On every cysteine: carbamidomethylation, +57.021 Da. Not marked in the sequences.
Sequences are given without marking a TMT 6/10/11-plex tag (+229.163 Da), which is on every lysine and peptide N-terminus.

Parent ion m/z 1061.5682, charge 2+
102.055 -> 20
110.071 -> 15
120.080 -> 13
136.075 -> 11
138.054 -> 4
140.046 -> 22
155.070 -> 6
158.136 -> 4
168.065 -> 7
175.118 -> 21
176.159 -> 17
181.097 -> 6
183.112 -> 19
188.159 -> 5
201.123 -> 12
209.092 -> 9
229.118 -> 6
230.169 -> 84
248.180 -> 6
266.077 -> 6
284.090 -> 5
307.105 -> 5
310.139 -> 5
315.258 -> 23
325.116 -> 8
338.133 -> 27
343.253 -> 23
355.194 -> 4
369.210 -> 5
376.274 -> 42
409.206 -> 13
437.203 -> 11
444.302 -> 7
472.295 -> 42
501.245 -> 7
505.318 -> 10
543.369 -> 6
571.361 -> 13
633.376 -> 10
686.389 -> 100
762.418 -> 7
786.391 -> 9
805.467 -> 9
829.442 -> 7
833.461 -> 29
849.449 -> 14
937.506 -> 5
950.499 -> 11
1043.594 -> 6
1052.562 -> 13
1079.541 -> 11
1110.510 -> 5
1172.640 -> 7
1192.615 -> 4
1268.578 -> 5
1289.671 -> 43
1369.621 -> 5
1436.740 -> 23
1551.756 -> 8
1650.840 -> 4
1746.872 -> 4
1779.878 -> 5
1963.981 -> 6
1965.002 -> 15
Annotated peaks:
376.274	y1
505.318	y2
633.376	y3
762.418	y4
849.449	y5
950.499	y6
1079.541	y7
1192.615	y8
1289.671	y9
1436.740	y10
1551.756	y11
1650.840	y12
1779.878	y13
343.253	b1
472.295	b2
571.361	b3
686.389	b4
833.461	b5
1043.594	b7
1172.640	b8
1746.872	b13
315.258	a1
444.302	a2
543.369	a3
805.467	a5
1052.562	precursor-H2O++
201.123	internal EV-CO
229.118	internal EV
102.055	E immonium
120.080	F immonium
230.169	intact tag
Ranked matches:
#1 IEVDFPLETSEQEK (0.99)
Mods: only the fixed ones; Formula: C89[13C]8H154N18[15N]2O32; Precursor mass error: -1.3 ppm; Matched intensity: 67%; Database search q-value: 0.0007; Termini: one end was not made by the enzyme; Residues whose order the peaks leave open: none

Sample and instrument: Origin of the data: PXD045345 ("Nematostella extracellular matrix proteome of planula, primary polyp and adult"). The sample comes from Nematostella vectensis. Conditions of this sample: material: decellularized mesoglea (extracellular matrix). The protein sample was treated with trypsin for digestion. Instrument | Q Exactive.